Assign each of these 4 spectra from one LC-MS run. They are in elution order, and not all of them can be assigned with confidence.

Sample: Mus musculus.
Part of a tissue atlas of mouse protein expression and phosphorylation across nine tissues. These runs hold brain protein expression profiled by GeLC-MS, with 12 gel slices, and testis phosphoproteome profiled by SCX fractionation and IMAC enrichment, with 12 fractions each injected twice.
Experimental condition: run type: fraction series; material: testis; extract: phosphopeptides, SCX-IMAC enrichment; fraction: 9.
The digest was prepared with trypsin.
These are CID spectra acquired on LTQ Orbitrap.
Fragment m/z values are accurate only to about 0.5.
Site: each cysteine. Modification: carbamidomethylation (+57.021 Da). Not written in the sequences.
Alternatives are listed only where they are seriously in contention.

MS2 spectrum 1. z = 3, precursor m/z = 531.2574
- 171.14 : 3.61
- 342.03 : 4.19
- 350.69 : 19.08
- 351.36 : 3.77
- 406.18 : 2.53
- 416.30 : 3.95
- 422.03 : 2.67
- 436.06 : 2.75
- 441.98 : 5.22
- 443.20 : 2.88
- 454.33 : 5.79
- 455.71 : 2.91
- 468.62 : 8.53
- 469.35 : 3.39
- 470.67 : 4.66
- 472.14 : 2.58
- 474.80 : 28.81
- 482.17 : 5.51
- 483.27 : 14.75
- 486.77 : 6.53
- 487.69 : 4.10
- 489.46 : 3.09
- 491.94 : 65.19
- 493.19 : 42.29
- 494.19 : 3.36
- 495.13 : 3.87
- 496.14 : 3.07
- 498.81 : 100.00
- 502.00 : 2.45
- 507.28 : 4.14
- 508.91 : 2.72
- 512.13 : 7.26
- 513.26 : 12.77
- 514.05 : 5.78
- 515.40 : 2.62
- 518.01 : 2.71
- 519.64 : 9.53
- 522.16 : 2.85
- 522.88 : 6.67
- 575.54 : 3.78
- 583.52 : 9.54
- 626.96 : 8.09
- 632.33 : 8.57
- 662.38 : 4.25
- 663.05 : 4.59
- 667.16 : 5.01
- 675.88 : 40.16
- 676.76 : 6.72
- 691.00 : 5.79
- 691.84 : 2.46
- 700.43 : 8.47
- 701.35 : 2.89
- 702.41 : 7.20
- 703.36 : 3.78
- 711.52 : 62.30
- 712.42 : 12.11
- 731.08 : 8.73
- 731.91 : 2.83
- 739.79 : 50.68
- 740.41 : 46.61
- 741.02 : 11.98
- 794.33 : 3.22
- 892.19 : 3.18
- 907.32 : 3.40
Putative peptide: LGASNS[+79.9663]PGQPNSVKR (confidence 0.98)
Formula: C62H107N22O25P
Calculated monoisotopic mass: 1590.7515 Da
Precursor error: -0.7 ppm
Identified fragments:
- 171.14 : 3.61 "b2"
- 342.03 : 4.19 "?"
- 350.69 : 19.08 "y6^2+"
- 351.36 : 3.77 "?"
- 406.18 : 2.53 "?"
- 416.30 : 3.95 "?"
- 422.03 : 2.67 "?"
- 436.06 : 2.75 "?"
- 441.98 : 5.22 "?"
- 443.20 : 2.88 "?"
- 454.33 : 5.79 "?"
- 455.71 : 2.91 "?"
- 468.62 : 8.53 "?"
- 469.35 : 3.39 "?"
- 470.67 : 4.66 "?"
- 472.14 : 2.58 "?"
- 474.80 : 28.81 "y13^3+"
- 482.17 : 5.51 "?"
- 483.27 : 14.75 "y9-NH3^2+ or y9-H2O^2+"
- 486.77 : 6.53 "?"
- 487.69 : 4.10 "?"
- 489.46 : 3.09 "y4"
- 491.94 : 65.19 "y9^2+"
- 493.19 : 42.29 "?"
- 494.19 : 3.36 "?"
- 495.13 : 3.87 "?"
- 496.14 : 3.07 "?"
- 498.81 : 100.00 "precursor-H3PO4^3+"
- 502.00 : 2.45 "?"
- 507.28 : 4.14 "?"
- 508.91 : 2.72 "?"
- 512.13 : 7.26 "?"
- 513.26 : 12.77 "?"
- 514.05 : 5.78 "?"
- 515.40 : 2.62 "?"
- 518.01 : 2.71 "?"
- 519.64 : 9.53 "?"
- 522.16 : 2.85 "?"
- 522.88 : 6.67 "?"
- 575.54 : 3.78 "?"
- 583.52 : 9.54 "y11-H3PO4^2+"
- 626.96 : 8.09 "y12-H3PO4^2+"
- 632.33 : 8.57 "y11^2+"
- 662.38 : 4.25 "y13-H3PO4^2+"
- 663.05 : 4.59 "?"
- 667.16 : 5.01 "?"
- 675.88 : 40.16 "y12^2+"
- 676.76 : 6.72 "?"
- 691.00 : 5.79 "y14-H3PO4^2+"
- 691.84 : 2.46 "?"
- 700.43 : 8.47 "y6"
- 701.35 : 2.89 "y6 isotope"
- 702.41 : 7.20 "?"
- 703.36 : 3.78 "?"
- 711.52 : 62.30 "y13^2+"
- 712.42 : 12.11 "?"
- 731.08 : 8.73 "y14-H2O^2+"
- 731.91 : 2.83 "?"
- 739.79 : 50.68 "y14^2+"
- 740.41 : 46.61 "?"
- 741.02 : 11.98 "?"
- 794.33 : 3.22 "b9-H3PO4"
- 892.19 : 3.18 "?"
- 907.32 : 3.40 "?"

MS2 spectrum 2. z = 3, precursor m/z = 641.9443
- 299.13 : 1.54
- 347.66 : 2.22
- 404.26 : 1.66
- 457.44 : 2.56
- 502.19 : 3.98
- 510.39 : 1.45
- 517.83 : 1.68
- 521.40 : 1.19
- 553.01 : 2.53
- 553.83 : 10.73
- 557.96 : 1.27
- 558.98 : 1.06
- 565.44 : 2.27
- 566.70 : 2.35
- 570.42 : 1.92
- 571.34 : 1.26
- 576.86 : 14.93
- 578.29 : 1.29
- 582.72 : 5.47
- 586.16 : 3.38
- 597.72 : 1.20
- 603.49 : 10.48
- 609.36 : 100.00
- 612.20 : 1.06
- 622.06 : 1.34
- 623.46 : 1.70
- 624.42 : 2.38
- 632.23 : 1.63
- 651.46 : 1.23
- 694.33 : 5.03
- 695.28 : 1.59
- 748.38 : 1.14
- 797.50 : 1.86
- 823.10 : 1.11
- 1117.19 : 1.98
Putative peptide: ANS[+79.9663]KSEGS[+79.9663]PVLPHEPSK (confidence 0.55); alternatively ANSKS[+79.9663]EGS[+79.9663]PVLPHEPSK (confidence 0.30)
Localization is not certain.
Identified fragments (first sequence):
- 299.13 : 1.54 "?"
- 347.66 : 2.22 "y6^2+"
- 404.26 : 1.66 "?"
- 457.44 : 2.56 "?"
- 502.19 : 3.98 "y9^2+"
- 510.39 : 1.45 "?"
- 517.83 : 1.68 "?"
- 521.40 : 1.19 "?"
- 553.01 : 2.53 "?"
- 553.83 : 10.73 "?"
- 557.96 : 1.27 "?"
- 558.98 : 1.06 "?"
- 565.44 : 2.27 "y11-H3PO4^2+"
- 566.70 : 2.35 "b11-H3PO4^2+"
- 570.42 : 1.92 "?"
- 571.34 : 1.26 "?"
- 576.86 : 14.93 "y10-H2O^2+"
- 578.29 : 1.29 "?"
- 582.72 : 5.47 "?"
- 586.16 : 3.38 "y10^2+"
- 597.72 : 1.20 "?"
- 603.49 : 10.48 "?"
- 609.36 : 100.00 "precursor-H3PO4^3+"
- 612.20 : 1.06 "?"
- 622.06 : 1.34 "?"
- 623.46 : 1.70 "?"
- 624.42 : 2.38 "?"
- 632.23 : 1.63 "?"
- 651.46 : 1.23 "?"
- 694.33 : 5.03 "y6"
- 695.28 : 1.59 "y6 isotope"
- 748.38 : 1.14 "?"
- 797.50 : 1.86 "?"
- 823.10 : 1.11 "?"
- 1117.19 : 1.98 "?"

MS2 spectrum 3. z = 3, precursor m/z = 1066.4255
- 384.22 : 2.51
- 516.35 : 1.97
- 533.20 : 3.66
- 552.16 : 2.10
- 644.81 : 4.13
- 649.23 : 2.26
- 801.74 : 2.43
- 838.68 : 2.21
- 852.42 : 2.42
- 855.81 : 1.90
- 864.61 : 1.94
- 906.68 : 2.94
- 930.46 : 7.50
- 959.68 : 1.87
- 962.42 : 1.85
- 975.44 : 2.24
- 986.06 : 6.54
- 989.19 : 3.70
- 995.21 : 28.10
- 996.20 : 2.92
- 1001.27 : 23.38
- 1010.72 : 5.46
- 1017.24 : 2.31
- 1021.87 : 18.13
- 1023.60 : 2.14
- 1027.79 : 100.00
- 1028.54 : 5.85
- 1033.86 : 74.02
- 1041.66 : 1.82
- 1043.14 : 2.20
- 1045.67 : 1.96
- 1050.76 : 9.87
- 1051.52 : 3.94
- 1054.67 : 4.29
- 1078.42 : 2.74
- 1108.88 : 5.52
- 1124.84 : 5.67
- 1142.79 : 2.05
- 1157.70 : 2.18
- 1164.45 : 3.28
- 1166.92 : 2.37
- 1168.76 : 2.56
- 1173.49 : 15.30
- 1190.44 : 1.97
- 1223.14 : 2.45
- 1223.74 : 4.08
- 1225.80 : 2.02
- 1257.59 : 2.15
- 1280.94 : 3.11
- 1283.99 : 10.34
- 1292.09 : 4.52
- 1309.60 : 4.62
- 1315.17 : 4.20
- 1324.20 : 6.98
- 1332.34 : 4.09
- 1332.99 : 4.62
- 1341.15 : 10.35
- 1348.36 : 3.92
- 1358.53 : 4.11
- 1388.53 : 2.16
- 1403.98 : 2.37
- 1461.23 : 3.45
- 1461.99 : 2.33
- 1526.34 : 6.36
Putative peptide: [-17.0265]-QSNASS[+79.9663]DVEVEEKETNVSKEDT[+79.9663]DQEEK (confidence 0.25); alternatively [-17.0265]-QSNAS[+79.9663]SDVEVEEKETNVSKEDT[+79.9663]DQEEK (confidence 0.25); alternatively [-17.0265]-QSNASS[+79.9663]DVEVEEKETNVS[+79.9663]KEDTDQEEK (confidence 0.20); alternatively [-17.0265]-QSNAS[+79.9663]SDVEVEEKETNVS[+79.9663]KEDTDQEEK (confidence 0.20)
Localization is not certain.
Identified fragments (first sequence):
- 384.22 : 2.51 "b4"
- 516.35 : 1.97 "?"
- 533.20 : 3.66 "y4"
- 552.16 : 2.10 "?"
- 644.81 : 4.13 "?"
- 649.23 : 2.26 "?"
- 801.74 : 2.43 "y13^2+"
- 838.68 : 2.21 "?"
- 852.42 : 2.42 "b8"
- 855.81 : 1.90 "?"
- 864.61 : 1.94 "?"
- 906.68 : 2.94 "b17-H3PO4^2+"
- 930.46 : 7.50 "y15^2+"
- 959.68 : 1.87 "?"
- 962.42 : 1.85 "?"
- 975.44 : 2.24 "y8-H3PO4"
- 986.06 : 6.54 "?"
- 989.19 : 3.70 "?"
- 995.21 : 28.10 "y16^2+"
- 996.20 : 2.92 "?"
- 1001.27 : 23.38 "?"
- 1010.72 : 5.46 "y17-H3PO4^2+"
- 1017.24 : 2.31 "?"
- 1021.87 : 18.13 "?"
- 1023.60 : 2.14 "?"
- 1027.79 : 100.00 "?"
- 1028.54 : 5.85 "?"
- 1033.86 : 74.02 "precursor-H3PO4^3+"
- 1041.66 : 1.82 "?"
- 1043.14 : 2.20 "?"
- 1045.67 : 1.96 "?"
- 1050.76 : 9.87 "y17-H2O^2+ or y17-NH3^2+"
- 1051.52 : 3.94 "?"
- 1054.67 : 4.29 "?"
- 1078.42 : 2.74 "b20-H3PO4^2+"
- 1108.88 : 5.52 "y18^2+"
- 1124.84 : 5.67 "?"
- 1142.79 : 2.05 "?"
- 1157.70 : 2.18 "?"
- 1164.45 : 3.28 "?"
- 1166.92 : 2.37 "?"
- 1168.76 : 2.56 "?"
- 1173.49 : 15.30 "y19^2+"
- 1190.44 : 1.97 "y10-H3PO4"
- 1223.14 : 2.45 "y20^2+"
- 1223.74 : 4.08 "?"
- 1225.80 : 2.02 "?"
- 1257.59 : 2.15 "?"
- 1280.94 : 3.11 "?"
- 1283.99 : 10.34 "b23-H3PO4^2+"
- 1292.09 : 4.52 "?"
- 1309.60 : 4.62 "?"
- 1315.17 : 4.20 "y22-H3PO4^2+"
- 1324.20 : 6.98 "?"
- 1332.34 : 4.09 "?"
- 1332.99 : 4.62 "b23^2+"
- 1341.15 : 10.35 "?"
- 1348.36 : 3.92 "b24-H3PO4^2+"
- 1358.53 : 4.11 "y23-H3PO4^2+"
- 1388.53 : 2.16 "?"
- 1403.98 : 2.37 "?"
- 1461.23 : 3.45 "?"
- 1461.99 : 2.33 "?"
- 1526.34 : 6.36 "b26^2+"

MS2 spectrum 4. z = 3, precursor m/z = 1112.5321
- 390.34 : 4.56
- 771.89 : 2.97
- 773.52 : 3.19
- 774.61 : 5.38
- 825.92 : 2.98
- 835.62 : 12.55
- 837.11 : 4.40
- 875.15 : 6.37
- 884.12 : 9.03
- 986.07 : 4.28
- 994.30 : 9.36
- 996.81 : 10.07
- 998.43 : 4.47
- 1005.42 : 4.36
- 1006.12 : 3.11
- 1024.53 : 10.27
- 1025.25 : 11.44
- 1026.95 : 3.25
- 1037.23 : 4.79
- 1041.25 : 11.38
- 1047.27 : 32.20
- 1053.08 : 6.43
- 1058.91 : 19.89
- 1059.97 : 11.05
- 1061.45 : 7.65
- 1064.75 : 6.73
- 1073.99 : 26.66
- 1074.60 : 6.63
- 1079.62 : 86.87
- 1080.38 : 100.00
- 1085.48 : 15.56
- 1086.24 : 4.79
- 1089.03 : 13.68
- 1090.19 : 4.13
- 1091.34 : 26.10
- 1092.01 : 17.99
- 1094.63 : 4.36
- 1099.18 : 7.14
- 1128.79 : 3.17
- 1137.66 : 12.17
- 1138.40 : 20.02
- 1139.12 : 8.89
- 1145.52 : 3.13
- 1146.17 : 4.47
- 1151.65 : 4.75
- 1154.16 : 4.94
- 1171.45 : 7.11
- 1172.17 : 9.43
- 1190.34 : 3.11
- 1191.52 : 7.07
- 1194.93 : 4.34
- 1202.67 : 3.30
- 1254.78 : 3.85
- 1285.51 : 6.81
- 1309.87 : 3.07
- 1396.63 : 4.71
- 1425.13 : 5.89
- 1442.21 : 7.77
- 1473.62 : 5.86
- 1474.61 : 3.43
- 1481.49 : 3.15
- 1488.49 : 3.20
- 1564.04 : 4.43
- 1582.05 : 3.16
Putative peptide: M[+15.9949]VQASSQSLLPPAQDRPRS[+79.9663]PVPSAFSDQSR (confidence 0.85)
Formula: C137H224N43O50PS
Calculated monoisotopic mass: 3334.5766 Da
Precursor error: -0.6 ppm
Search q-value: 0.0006
Identified fragments:
- 390.34 : 4.56 "y3"
- 771.89 : 2.97 "?"
- 773.52 : 3.19 "?"
- 774.61 : 5.38 "?"
- 825.92 : 2.98 "?"
- 835.62 : 12.55 "?"
- 837.11 : 4.40 "?"
- 875.15 : 6.37 "?"
- 884.12 : 9.03 "y15^2+"
- 986.07 : 4.28 "?"
- 994.30 : 9.36 "y9"
- 996.81 : 10.07 "y17-H2O^2+ or y17-NH3^2+"
- 998.43 : 4.47 "?"
- 1005.42 : 4.36 "y17^2+"
- 1006.12 : 3.11 "?"
- 1024.53 : 10.27 "b19-H3PO4^2+"
- 1025.25 : 11.44 "?"
- 1026.95 : 3.25 "?"
- 1037.23 : 4.79 "?"
- 1041.25 : 11.38 "y18^2+"
- 1047.27 : 32.20 "?"
- 1053.08 : 6.43 "?"
- 1058.91 : 19.89 "?"
- 1059.97 : 11.05 "?"
- 1061.45 : 7.65 "b10"
- 1064.75 : 6.73 "?"
- 1073.99 : 26.66 "b19^2+"
- 1074.60 : 6.63 "?"
- 1079.62 : 86.87 "precursor-H3PO4^3+"
- 1080.38 : 100.00 "?"
- 1085.48 : 15.56 "?"
- 1086.24 : 4.79 "?"
- 1089.03 : 13.68 "y20-H3PO4^2+"
- 1090.19 : 4.13 "?"
- 1091.34 : 26.10 "?"
- 1092.01 : 17.99 "?"
- 1094.63 : 4.36 "?"
- 1099.18 : 7.14 "?"
- 1128.79 : 3.17 "?"
- 1137.66 : 12.17 "?"
- 1138.40 : 20.02 "y20^2+"
- 1139.12 : 8.89 "?"
- 1145.52 : 3.13 "y21-H3PO4^2+"
- 1146.17 : 4.47 "?"
- 1151.65 : 4.75 "?"
- 1154.16 : 4.94 "?"
- 1171.45 : 7.11 "?"
- 1172.17 : 9.43 "?"
- 1190.34 : 3.11 "?"
- 1191.52 : 7.07 "?"
- 1194.93 : 4.34 "?"
- 1202.67 : 3.30 "?"
- 1254.78 : 3.85 "?"
- 1285.51 : 6.81 "?"
- 1309.87 : 3.07 "?"
- 1396.63 : 4.71 "y26-H3PO4^2+"
- 1425.13 : 5.89 "?"
- 1442.21 : 7.77 "?"
- 1473.62 : 5.86 "b27^2+"
- 1474.61 : 3.43 "?"
- 1481.49 : 3.15 "y27^2+"
- 1488.49 : 3.20 "?"
- 1564.04 : 4.43 "?"
- 1582.05 : 3.16 "?"